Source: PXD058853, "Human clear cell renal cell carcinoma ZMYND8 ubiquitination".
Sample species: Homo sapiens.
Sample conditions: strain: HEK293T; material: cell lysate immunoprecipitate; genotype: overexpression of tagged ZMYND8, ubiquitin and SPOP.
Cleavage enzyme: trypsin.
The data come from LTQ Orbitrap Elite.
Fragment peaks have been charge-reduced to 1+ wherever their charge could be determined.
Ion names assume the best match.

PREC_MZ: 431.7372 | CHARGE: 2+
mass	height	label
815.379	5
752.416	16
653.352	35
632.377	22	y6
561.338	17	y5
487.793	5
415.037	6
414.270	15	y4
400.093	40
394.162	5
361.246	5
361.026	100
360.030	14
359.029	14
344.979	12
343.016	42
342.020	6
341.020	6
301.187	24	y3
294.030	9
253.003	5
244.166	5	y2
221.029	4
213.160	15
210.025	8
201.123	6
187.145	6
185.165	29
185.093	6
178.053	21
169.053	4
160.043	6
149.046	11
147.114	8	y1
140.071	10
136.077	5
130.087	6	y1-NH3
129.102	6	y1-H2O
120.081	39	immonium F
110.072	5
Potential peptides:
1) ETAFLGPK [0.99]
Bonds covered: 6 of 7
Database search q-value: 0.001
Precursor neutral mass: 861.460 Da
Termini: one end was not made by the enzyme
Residues the ladder does not order: E1-T2